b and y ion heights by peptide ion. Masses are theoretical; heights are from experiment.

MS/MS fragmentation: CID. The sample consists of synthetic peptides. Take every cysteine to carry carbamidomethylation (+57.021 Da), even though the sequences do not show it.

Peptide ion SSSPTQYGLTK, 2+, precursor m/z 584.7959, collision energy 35
<peaks>
1022.4789 : 2% [b_10]
994.5204 : 16% [y_9]
921.4312 : 3% [b_9]
907.4883 : 38% [y_8]
810.4356 : 3% [y_7]
709.3879 : 5% [y_6]
541.2798 : 2% [y_10^2+]
497.7638 : 100% [y_9^2+]
454.2478 : 59% [y_8^2+]
418.2660 : 7% [y_4]
248.1605 : 3% [y_2]
</peaks>

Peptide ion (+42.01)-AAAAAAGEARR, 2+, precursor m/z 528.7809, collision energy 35
<peaks>
882.4428 : 50% [b_10]
872.4697 : 2% [y_9]
801.4326 : 12% [y_8]
730.3954 : 18% [y_7]
726.3417 : 2% [b_9]
659.3583 : 17% [y_6]
655.3046 : 5% [b_8]
588.3212 : 21% [y_5]
472.2570 : 32% [y_10^2+]
469.2405 : 28% [b_6]
441.7250 : 4% [b_10^2+]
436.7385 : 23% [y_9^2+]
402.2572 : 45% [y_3]
401.2199 : 16% [y_8^2+]
398.2034 : 73% [b_5]
365.7014 : 15% [y_7^2+]
331.2201 : 5% [y_2]
330.1828 : 9% [y_6^2+]
327.1663 : 100% [b_4]
294.6642 : 6% [y_5^2+]
256.1292 : 90% [b_3]
185.0921 : 44% [b_2]
175.1190 : 34% [y_1]
</peaks>

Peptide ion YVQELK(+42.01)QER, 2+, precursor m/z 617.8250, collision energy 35
<peaks>
1071.5793 : 1% [y_8]
1060.5310 : 14% [b_8]
972.5109 : 60% [y_7]
931.4883 : 11% [b_7]
844.4523 : 59% [y_6]
803.4298 : 27% [b_6]
715.4097 : 36% [y_5]
633.3243 : 18% [b_5]
602.3256 : 65% [y_4]
536.2933 : 6% [y_8^2+]
520.2402 : 20% [b_4]
486.7591 : 100% [y_7^2+]
432.2201 : 50% [y_3]
391.1976 : 21% [b_3]
358.2085 : 2% [y_5^2+]
304.1616 : 15% [y_2]
263.1390 : 14% [b_2]
175.1190 : 2% [y_1]
</peaks>

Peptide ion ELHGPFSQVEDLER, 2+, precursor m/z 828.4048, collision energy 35
<peaks>
1481.6907 : 2% [b_13]
1276.6168 : 52% [y_11]
1239.5641 : 6% [b_11]
1219.5953 : 25% [y_10]
1124.5371 : 3% [b_10]
1122.5426 : 1% [y_9]
995.4945 : 3% [b_9]
975.4742 : 8% [y_8]
896.4261 : 2% [b_8]
888.4421 : 3% [y_7]
768.3675 : 2% [b_7]
763.8835 : 16% [y_13^2+]
760.3835 : 6% [y_6]
707.3415 : 100% [y_12^2+]
681.3355 : 2% [b_6]
661.3151 : 5% [y_5]
638.8120 : 6% [y_11^2+]
532.2725 : 6% [y_4]
498.2509 : 1% [b_9^2+]
437.2143 : 5% [b_4]
417.2456 : 10% [y_3]
380.1928 : 8% [b_3]
304.1616 : 2% [y_2]
</peaks>

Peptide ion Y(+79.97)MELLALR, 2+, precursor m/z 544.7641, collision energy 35
<peaks>
914.4093 : 35% [b_7]
845.4913 : 26% [y_7]
801.3253 : 43% [b_6]
730.2881 : 73% [b_5]
714.4509 : 41% [y_6]
617.2041 : 37% [b_4]
585.4083 : 45% [y_5]
504.1200 : 36% [b_3]
472.3242 : 67% [y_4]
423.2493 : 5% [y_7^2+]
375.0774 : 56% [b_2]
359.2401 : 100% [y_3]
357.7291 : 21% [y_6^2+]
288.2030 : 39% [y_2]
175.1190 : 24% [y_1]
</peaks>

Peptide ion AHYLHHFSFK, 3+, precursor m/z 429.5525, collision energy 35
<peaks>
802.3995 : 6% [y_6]
759.3685 : 2% [b_6]
665.3406 : 16% [y_5]
622.3096 : 25% [b_5]
608.3065 : 12% [y_9^2+]
570.7723 : 21% [b_9^2+]
539.7771 : 100% [y_8^2+]
528.2817 : 45% [y_4]
497.2381 : 7% [b_8^2+]
485.2507 : 8% [b_4]
458.2454 : 12% [y_7^2+]
453.7221 : 9% [b_7^2+]
401.7034 : 19% [y_6^2+]
381.2133 : 10% [y_3]
380.1879 : 17% [b_6^2+]
372.1666 : 13% [b_3]
333.1739 : 59% [y_5^2+]
311.6584 : 5% [b_5^2+]
294.1812 : 4% [y_2]
209.1033 : 40% [b_2]
147.1128 : 4% [y_1]
</peaks>

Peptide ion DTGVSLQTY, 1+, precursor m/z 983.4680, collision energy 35
<peaks>
868.4411 : 3% [y_8]
802.3941 : 100% [b_8]
767.3934 : 15% [y_7]
710.3719 : 2% [y_6]
701.3464 : 55% [b_7]
611.3035 : 13% [y_5]
573.2878 : 31% [b_6]
524.2715 : 5% [y_4]
460.2038 : 4% [b_5]
411.1874 : 11% [y_3]
373.1718 : 5% [b_4]
</peaks>

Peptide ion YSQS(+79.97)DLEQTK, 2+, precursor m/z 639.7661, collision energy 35
<peaks>
1132.4194 : 6% [b_9]
1115.4617 : 11% [y_9]
1031.3717 : 12% [b_8]
1028.4296 : 6% [y_8]
903.3132 : 12% [b_7]
900.3710 : 46% [y_7]
774.2706 : 8% [b_6]
733.3727 : 30% [y_6]
661.1865 : 17% [b_5]
618.3457 : 75% [y_5]
558.2344 : 36% [y_9^2+]
546.1595 : 22% [b_4]
514.7184 : 55% [y_8^2+]
505.2617 : 100% [y_4]
450.6891 : 4% [y_7^2+]
379.1612 : 14% [b_3]
376.2191 : 31% [y_3]
367.1900 : 2% [y_6^2+]
251.1026 : 14% [b_2]
248.1605 : 27% [y_2]
</peaks>

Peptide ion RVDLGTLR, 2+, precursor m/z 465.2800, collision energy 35
<peaks>
773.4516 : 13% [y_7]
755.4410 : 20% [b_7]
674.3832 : 14% [y_6]
642.3569 : 17% [b_6]
559.3562 : 100% [y_5]
541.3093 : 7% [b_5]
484.2878 : 5% [b_4]
446.2722 : 7% [y_4]
389.2507 : 2% [y_3]
371.2037 : 88% [b_3]
288.2030 : 3% [y_2]
271.1583 : 5% [b_5^2+]
256.1768 : 4% [b_2]
175.1190 : 22% [y_1]
</peaks>

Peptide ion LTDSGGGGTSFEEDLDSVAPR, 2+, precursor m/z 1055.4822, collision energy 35
<peaks>
1935.8455 : 3% [b_20]
1895.8253 : 2% [y_19]
1838.7926 : 35% [b_19]
1780.7985 : 3% [y_18]
1767.7555 : 47% [b_18]
1693.7664 : 18% [y_17]
1668.6871 : 5% [b_17]
1636.7449 : 29% [y_16]
1581.6552 : 43% [b_16]
1579.7235 : 30% [y_15]
1522.7020 : 37% [y_14]
1466.6282 : 29% [b_15]
1465.6805 : 33% [y_13]
1364.6328 : 100% [y_12]
1353.5441 : 30% [b_14]
1277.6008 : 65% [y_11]
1238.5172 : 17% [b_13]
1130.5323 : 80% [y_10]
1109.4746 : 14% [b_12]
1001.4898 : 73% [y_9]
998.9402 : 11% [y_20^2+]
980.4319 : 19% [b_11]
948.4163 : 33% [y_19^2+]
890.9028 : 21% [y_18^2+]
872.4472 : 59% [y_8]
847.3868 : 9% [y_17^2+]
833.3635 : 9% [b_10]
818.8761 : 6% [y_16^2+]
790.3654 : 3% [y_15^2+]
761.8546 : 3% [y_14^2+]
757.4203 : 43% [y_7]
746.3315 : 14% [b_9]
682.8201 : 3% [y_12^2+]
645.2839 : 12% [b_8]
644.3362 : 47% [y_6]
588.2624 : 5% [b_7]
531.2409 : 4% [b_6]
529.3093 : 68% [y_5]
474.2195 : 4% [b_5]
442.2773 : 9% [y_4]
417.1980 : 4% [b_4]
343.2088 : 61% [y_3]
</peaks>

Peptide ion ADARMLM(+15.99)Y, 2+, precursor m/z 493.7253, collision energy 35
<peaks>
805.3695 : 60% [b_7]
800.3793 : 8% [y_6]
729.3422 : 3% [y_5]
658.3341 : 38% [b_6]
573.2411 : 4% [y_4]
545.2501 : 5% [b_5]
458.2068 : 3% [y_7^2+]
442.2006 : 5% [y_3]
414.2096 : 7% [b_4]
403.1884 : 100% [b_7^2+]
400.6933 : 1% [y_6^2+]
365.1747 : 3% [y_5^2+]
329.1166 : 32% [y_2]
187.0713 : 4% [b_2]
182.0812 : 26% [y_1]
</peaks>

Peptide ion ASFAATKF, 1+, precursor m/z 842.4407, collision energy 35
<peaks>
771.4036 : 6% [y_7]
684.3715 : 23% [y_6]
677.3617 : 56% [b_7]
549.2667 : 100% [b_6]
537.3031 : 27% [y_5]
466.2660 : 31% [y_4]
448.2191 : 60% [b_5]
395.2289 : 48% [y_3]
377.1819 : 25% [b_4]
306.1448 : 13% [b_3]
294.1812 : 29% [y_2]
</peaks>

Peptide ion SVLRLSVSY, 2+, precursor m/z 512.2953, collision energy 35
<peaks>
842.5094 : 53% [b_8]
837.4828 : 34% [y_7]
755.4774 : 100% [b_7]
724.3988 : 6% [y_6]
656.4090 : 31% [b_6]
569.3770 : 11% [b_5]
568.2977 : 7% [y_5]
456.2929 : 9% [b_4]
455.2137 : 6% [y_4]
421.7584 : 8% [b_8^2+]
419.2451 : 4% [y_7^2+]
368.1816 : 17% [y_3]
300.1918 : 2% [b_3]
269.1132 : 65% [y_2]
187.1077 : 9% [b_2]
182.0812 : 27% [y_1]
</peaks>

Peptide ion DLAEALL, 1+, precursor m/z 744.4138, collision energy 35
<peaks>
629.3868 : 6% [y_6]
613.3192 : 100% [b_6]
500.2351 : 15% [b_5]
445.2657 : 2% [y_4]
429.1980 : 4% [b_4]
</peaks>